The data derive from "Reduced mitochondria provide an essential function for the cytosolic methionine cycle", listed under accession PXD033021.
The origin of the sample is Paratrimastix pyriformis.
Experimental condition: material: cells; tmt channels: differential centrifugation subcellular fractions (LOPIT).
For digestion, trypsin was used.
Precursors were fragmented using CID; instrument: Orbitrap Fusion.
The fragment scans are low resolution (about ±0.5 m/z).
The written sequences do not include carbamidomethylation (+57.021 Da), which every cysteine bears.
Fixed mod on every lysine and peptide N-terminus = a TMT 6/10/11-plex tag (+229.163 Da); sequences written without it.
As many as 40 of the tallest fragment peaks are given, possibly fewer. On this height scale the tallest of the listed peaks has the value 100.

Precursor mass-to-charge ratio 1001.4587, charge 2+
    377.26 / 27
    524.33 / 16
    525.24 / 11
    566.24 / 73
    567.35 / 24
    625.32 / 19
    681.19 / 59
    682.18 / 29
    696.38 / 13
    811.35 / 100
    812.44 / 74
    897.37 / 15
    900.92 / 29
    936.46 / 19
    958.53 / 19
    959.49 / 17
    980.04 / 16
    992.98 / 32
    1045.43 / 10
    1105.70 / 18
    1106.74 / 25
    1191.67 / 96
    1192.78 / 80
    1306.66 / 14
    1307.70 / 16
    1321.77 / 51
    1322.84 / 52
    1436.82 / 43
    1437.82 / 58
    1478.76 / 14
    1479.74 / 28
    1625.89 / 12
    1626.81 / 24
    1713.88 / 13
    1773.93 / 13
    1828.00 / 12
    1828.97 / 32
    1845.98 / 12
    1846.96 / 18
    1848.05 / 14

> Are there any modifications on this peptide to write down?
Negative.

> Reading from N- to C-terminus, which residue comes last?
It is arginine (R).

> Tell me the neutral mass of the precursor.
2000.903 Da, from (m/z − 1.00728) × 2.

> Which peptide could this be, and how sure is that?
FFTADFFTDDFEDR
Assignment confidence: 99%

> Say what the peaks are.
b1 (377.26), b2 (524.33), y4 (566.24), y4 M+1 (567.35), b3 (625.32), y5 (681.19), y5 M+1 (682.18), b4 (696.38), b5 (811.35), y7 (897.37), b6 (958.53), b7 (1105.70), y9 (1191.67), y9 M+1 (1192.78), y10 (1306.66), b9 (1321.77), b9 M+1 (1322.84), b10 (1436.82), y12 (1478.76), y13 (1625.89), b13 (1828.00)